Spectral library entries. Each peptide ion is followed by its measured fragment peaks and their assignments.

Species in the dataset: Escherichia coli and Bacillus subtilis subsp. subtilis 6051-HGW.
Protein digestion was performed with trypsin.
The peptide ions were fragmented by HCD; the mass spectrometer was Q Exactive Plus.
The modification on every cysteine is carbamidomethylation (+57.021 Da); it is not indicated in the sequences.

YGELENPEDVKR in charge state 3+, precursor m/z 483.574
100.603; 3% / 101.072; 4% / 102.056; 5% = E immonium / 105.948; 3% / 113.073; 3% /
119.050; 3% / 120.081; 4% / 129.102; 7% / 130.087; 3% / 136.076; 100% = Y immonium /
141.066; 6% / 147.113; 6% / 148.076; 5% / 149.823; 3% / 175.119; 6% = y1 /
187.071; 10% = internal GE / 193.098; 11% = a2 / 197.129; 6% / 201.124; 3% / 215.139; 4% = internal EL-CO /
218.150; 5% / 221.092; 15% = b2 / 243.134; 6% = internal EL / 244.091; 5% = internal EN / 247.764; 3% /
300.158; 6% = internal GEL / 372.206; 14% = y6^2+ / 395.726; 13% / 402.281; 6% = y3 / 418.266; 6% /
429.230; 6% = y7^2+ / 517.320; 5% / 643.320; 5% = y11^2+ / 646.354; 6% = y5 / 680.401; 5% /
743.406; 36% = y6 / 744.400; 7% / 840.423; 4% = y7-NH3 / 846.735; 3% / 857.444; 19% = y7 /
969.455; 3% = y8-NH3 / 986.493; 4% = y8
How sure: almost certain, 99%

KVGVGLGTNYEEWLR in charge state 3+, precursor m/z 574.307
119.049; 6% / 129.102; 52% = internal VG-CO / 130.065; 4% / 131.081; 4% = internal GT-CO / 136.076; 80% = Y immonium /
141.065; 4% = internal GT-H2O / 143.118; 7% = internal GL-CO / 157.097; 4% = internal VG / 158.092; 4% = y1-NH3 / 159.076; 5% = internal GT /
159.091; 17% = W immonium / 171.112; 5% = internal GL / 175.119; 44% = y1 / 183.149; 11% / 198.087; 4% = internal TN-H2O /
214.118; 4% = internal GVG / 216.097; 7% = internal TN / 228.170; 5% = b2 / 250.118; 8% / 255.108; 5% /
261.086; 3% / 265.117; 9% = internal YE-CO / 271.176; 6% = y2-NH3 / 288.202; 23% = y2 / 293.114; 7% = internal YE /
299.206; 6% / 327.203; 8% = internal GVGL / 333.718; 4% / 334.139; 3% / 356.265; 5% = a4 /
382.227; 4% / 384.262; 7% = b4 / 441.282; 13% = b5 / 448.220; 5% = y6^2+ / 457.259; 4% = y3-NH3 /
463.757; 6% / 467.261; 3% / 472.765; 4% / 474.282; 52% = y3 / 490.299; 5% /
526.372; 5% = a6 / 554.366; 17% = b6 / 585.313; 11% = y4-H2O / 603.324; 100% = y4 / 611.388; 13% = b7 /
653.364; 6% / 694.424; 8% = b8-H2O / 712.436; 11% = b8 / 714.357; 14% = y5-H2O / 732.366; 74% = y5 /
742.417; 12% / 754.409; 15% / 808.468; 6% = b9-H2O / 809.461; 7% / 826.476; 33% = b9 /
855.495; 9% / 867.492; 6% / 895.428; 36% = y6 / 905.422; 4% / 989.543; 7% = b10 /
992.451; 5% = y7-NH3 / 1009.474; 13% = y7 / 1150.524; 5% = y9-NH3 / 1167.545; 3% = y9
How sure: almost certain, 99%

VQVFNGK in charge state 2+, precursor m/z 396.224
55.055; 5% / 58.560; 4% / 72.081; 100% = V immonium / 81.229; 4% / 84.081; 21% = K-NH3 immonium /
86.097; 17% / 96.774; 10% / 96.779; 7% / 117.102; 25% / 120.081; 4% = F immonium /
129.102; 8% = y1-H2O / 148.292; 5% / 183.113; 6% / 198.703; 4% / 203.331; 4% /
204.135; 5% = y2 / 211.108; 5% = b2-NH3 / 219.151; 4% / 228.134; 19% = b2 / 240.249; 4% /
318.176; 16% = y3 / 337.684; 5% / 465.241; 6% = y4 / 564.308; 10% = y5 / 591.917; 6%
How sure: almost certain, 99%